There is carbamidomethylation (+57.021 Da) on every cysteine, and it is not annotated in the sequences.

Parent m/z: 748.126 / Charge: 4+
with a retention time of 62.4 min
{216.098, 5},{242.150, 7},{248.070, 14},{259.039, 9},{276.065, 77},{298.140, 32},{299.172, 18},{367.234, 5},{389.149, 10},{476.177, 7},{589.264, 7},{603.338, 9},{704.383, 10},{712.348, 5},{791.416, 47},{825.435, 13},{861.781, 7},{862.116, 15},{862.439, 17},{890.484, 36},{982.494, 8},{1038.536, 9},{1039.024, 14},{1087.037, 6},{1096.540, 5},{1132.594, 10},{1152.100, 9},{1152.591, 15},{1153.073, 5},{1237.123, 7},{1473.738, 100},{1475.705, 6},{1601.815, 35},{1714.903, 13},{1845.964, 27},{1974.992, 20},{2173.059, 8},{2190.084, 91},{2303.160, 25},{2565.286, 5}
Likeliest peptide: DCIQGLINTEMIKPEDEIVSTYHRK
Estimated probability: 0.99
Modified residues: only the fixed ones
Monoisotopic mass: 2988.4685 Da
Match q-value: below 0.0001
Protein: Amine oxidase domain-containing protein (SMACR_02507, A0A8S8ZV60)
Organism: Sordaria macrospora
Residues whose order the peaks leave open: D1-C2, G5-L6, P14-D16, E17-I18, Y22-K25
Peak annotations:
{216.098, 5} (internal NT),{242.150, 7} (internal IQ),{248.070, 14} (a2),{259.039, 9} (?),{276.065, 77} (b2),{298.140, 32} (?),{299.172, 18} (internal IQG),{367.234, 5} (?),{389.149, 10} (b3),{476.177, 7} (internal NTEM),{589.264, 7} (?),{603.338, 9} (y4),{704.383, 10} (y5),{712.348, 5} (?),{791.416, 47} (y6),{825.435, 13} (?),{861.781, 7} (?),{862.116, 15} (?),{862.439, 17} (?),{890.484, 36} (y7),{982.494, 8} (?),{1038.536, 9} (y17 2+),{1039.024, 14} (?),{1087.037, 6} (y18-NH3 2+),{1096.540, 5} (?),{1132.594, 10} (y9),{1152.100, 9} (y19 2+),{1152.591, 15} (?),{1153.073, 5} (?),{1237.123, 7} (y21 2+),{1473.738, 100} (y12),{1475.705, 6} (?),{1601.815, 35} (y13),{1714.903, 13} (y14),{1845.964, 27} (y15),{1974.992, 20} (y16),{2173.059, 8} (y18-NH3),{2190.084, 91} (y18),{2303.160, 25} (y19),{2565.286, 5} (?)

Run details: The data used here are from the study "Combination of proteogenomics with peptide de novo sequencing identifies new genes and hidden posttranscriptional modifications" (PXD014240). organism=Sordaria macrospora. Recorded for this sample: strain: R19027 (wild type); genotype: wild type; genome: PRJNA391581; material: mycelium; time: 7 days; medium: BMM liquid medium; method: trypsin digestion, pH 8. The sample was digested using trypsin.